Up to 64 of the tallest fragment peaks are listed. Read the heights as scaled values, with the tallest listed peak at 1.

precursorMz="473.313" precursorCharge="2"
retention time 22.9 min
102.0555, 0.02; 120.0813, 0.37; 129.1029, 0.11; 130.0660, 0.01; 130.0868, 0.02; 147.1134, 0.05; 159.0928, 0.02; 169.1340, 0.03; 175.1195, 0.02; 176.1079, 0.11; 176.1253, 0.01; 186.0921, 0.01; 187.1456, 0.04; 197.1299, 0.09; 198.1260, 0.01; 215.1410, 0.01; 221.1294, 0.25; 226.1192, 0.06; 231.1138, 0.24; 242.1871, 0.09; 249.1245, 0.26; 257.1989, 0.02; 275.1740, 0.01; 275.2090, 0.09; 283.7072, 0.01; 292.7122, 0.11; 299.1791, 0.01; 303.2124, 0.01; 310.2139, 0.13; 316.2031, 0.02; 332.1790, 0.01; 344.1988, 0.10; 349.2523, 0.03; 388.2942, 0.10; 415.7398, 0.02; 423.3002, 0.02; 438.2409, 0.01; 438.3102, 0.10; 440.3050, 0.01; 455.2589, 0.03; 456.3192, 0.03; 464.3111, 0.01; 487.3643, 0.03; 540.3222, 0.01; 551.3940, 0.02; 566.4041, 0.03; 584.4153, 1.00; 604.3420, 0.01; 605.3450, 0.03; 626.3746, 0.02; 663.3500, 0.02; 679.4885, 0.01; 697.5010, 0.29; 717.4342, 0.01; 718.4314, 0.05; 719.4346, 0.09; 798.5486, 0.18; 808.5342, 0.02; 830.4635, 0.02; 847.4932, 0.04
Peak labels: 147.1134 y1 +K, 275.2090 y2 +K, 388.2942 y3 +L, 487.3643 y4 +V, 584.4153 y5 +P, 292.7122 y5²⁺, 697.5010 y6 +I, 349.2523 y6²⁺, 798.5486 y7 +T, 249.1245 b2 +FT, 129.1029 y1-H2O, 130.0868 y1-NH3, 257.1989 y2-H2O, 231.1138 b2-H2O, 344.1988 b3-H2O, 540.3222 b5-H2O, 221.1294 a2, 464.3111 p-H2O²⁺, 169.1340 internal-PV-CO, 187.1456 internal-TI-CO, 197.1299 internal-PV, 215.1410 internal-TI, 242.1871 internal-LK, 310.2139 internal-IPV, 423.3002 internal-IPVL, 438.3102 internal-PVLK, 120.0813 imm. F
ID: FTIPVLKK
Chance of being right: 99%
Formula: C47H80N10O10
Calculated mass: 944.6059 Da
Share of listed intensity explained: 82%
Order taken from the database: none

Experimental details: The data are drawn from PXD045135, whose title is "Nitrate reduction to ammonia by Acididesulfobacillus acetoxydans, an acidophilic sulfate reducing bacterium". Sample source (organism): Acididesulfobacillus acetoxydans. Cells sonicated, proteins reduced, alkylated, captured by protein aggregation capture, trypsin digested, C8 cleanup; nanoLC EASY-nLC1000 C18 50 min gradient, Orbitrap Exploris 480 DDA, MaxQuant LFQ. Experimental condition: strain: DSM 29876; material: cells; medium: anoxic basal medium with glycerol and yeast extract; time: mid-exponential phase; treatment: sulfate as electron acceptor (20 mM sulfate). The protease used was trypsin. Spectra were acquired by HCD fragmentation; the instrument was Orbitrap Exploris 480.